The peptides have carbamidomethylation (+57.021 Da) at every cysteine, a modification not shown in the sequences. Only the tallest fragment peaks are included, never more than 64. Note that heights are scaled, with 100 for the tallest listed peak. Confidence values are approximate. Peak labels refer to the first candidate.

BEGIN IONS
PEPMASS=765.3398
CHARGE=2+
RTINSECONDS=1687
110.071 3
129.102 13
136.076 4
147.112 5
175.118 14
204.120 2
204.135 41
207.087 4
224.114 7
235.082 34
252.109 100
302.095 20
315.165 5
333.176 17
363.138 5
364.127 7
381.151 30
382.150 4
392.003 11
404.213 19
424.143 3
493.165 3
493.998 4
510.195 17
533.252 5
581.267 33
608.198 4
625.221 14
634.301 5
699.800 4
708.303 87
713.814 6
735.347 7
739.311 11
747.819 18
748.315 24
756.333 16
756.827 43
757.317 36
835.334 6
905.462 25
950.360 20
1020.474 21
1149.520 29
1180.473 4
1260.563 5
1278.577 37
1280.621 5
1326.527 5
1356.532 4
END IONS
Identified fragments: H immonium = 110.07, y1-H2O = 129.10, y1 = 147.11, y2 = 204.14, a2 = 224.11, b2-NH3 = 235.08, b2 = 252.11, int. EN[+0.9840]G = 302.10, y3-H2O = 315.17, y3 = 333.18, b3-H2O = 363.14, b3-NH3 = 364.13, b3 = 381.15, y4 = 404.21, b4-NH3 = 493.17, b4 = 510.20, y5 = 533.25, b5-NH3 = 608.20, b5 = 625.22, y6 = 634.30, y13-NH3²⁺ = 699.80, y7 = 735.35, precursor-H2O²⁺ = 756.33, precursor-NH3²⁺ = 756.83, y9 = 905.46, y10 = 1020.47, y11 = 1149.52, b11-NH3 = 1180.47, y12-H2O = 1260.56, y12 = 1278.58, b12 = 1326.53
Candidate: NHEEN[+0.9840]GLTTEAEGK
ID confidence: confident, 99%
Mods: deamidation on N5
Chemical formula: C61H96N18O28
Calculated monoisotopic mass: 1528.6641 Da
Share of listed intensity explained: 65%
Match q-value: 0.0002
From protein: Methyl-CpG-binding domain-containing protein 11 (MBD11, Q9LW00)
Precursor neutral mass: 1528.665 Da
Order taken from the database: N1-H2, G6-L7

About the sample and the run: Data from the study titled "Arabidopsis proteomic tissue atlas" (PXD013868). Sample source (organism): Arabidopsis thaliana. Atlas of the proteome and phosphoproteome of 30 tissues of Arabidopsis thaliana Col-0, with protein complex profiling by size-exclusion chromatography in leaf, flower and root, and a seed protein chase experiment with cycloheximide or MG132 over 8 to 24 h. Each sample was deeply fractionated offline, so runs are fractions of samples. Conditions of this sample: strain: Columbia-0; genotype: wild type. Enzyme: trypsin. Instrument: Q Exactive HF; fragmentation: HCD.